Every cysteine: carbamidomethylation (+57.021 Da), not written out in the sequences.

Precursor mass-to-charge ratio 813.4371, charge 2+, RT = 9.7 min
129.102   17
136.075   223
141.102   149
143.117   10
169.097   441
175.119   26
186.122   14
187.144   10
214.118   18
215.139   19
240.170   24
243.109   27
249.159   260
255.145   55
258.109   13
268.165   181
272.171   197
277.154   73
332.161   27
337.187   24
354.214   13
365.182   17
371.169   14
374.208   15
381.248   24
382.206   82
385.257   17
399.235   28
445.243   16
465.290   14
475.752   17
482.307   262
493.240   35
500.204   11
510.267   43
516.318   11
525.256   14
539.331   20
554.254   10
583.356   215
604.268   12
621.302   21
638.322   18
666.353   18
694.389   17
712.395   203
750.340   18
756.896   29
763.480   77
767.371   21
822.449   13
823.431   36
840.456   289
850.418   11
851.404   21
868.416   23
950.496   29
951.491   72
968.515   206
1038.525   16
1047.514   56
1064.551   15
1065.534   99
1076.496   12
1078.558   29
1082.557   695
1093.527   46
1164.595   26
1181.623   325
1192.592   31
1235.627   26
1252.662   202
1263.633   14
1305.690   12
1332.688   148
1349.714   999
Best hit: LYPAVNQQETPLPR
How sure: 99%
PTMs: none | Chemical formula: C73H116N20O22 | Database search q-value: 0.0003 | Measured neutral mass: 1624.860 Da
Peaks accounted for: 136.075: imm(Y), 141.102: internal PA-CO, 169.097: internal PA, 175.119: y1, 186.122: internal VN-CO, 214.118: internal VN, 243.109: internal NQ, 249.159: a2, 255.145: y2-NH3, 258.109: internal QE, 268.165: internal PAV, 272.171: y2, 277.154: b2, 332.161: internal YPA, 371.169: internal NQQ, 374.208: b3, 382.206: internal PAVN, 385.257: y3, 445.243: b4, 475.752: y8-H2O++, 482.307: y4, 510.267: internal PAVNQ, 583.356: y5, 638.322: internal PAVNQQ, 666.353: y12-H2O++, 694.389: y6-H2O, 712.395: y6, 756.896: y13++, 822.449: y7-H2O, 823.431: y7-NH3, 840.456: y7, 950.496: y8-H2O, 951.491: y8-NH3, 968.515: y8, 1064.551: y9-H2O, 1065.534: y9-NH3, 1082.557: y9, 1164.595: y10-NH3, 1181.623: y10, 1235.627: y11-NH3, 1252.662: y11, 1332.688: y12-NH3, 1349.714: y12

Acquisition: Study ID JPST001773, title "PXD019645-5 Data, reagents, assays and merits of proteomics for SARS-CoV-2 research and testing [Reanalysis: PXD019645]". Proteins were subjected to digestion with trypsin. These spectra were measured on Orbitrap Fusion Lumos.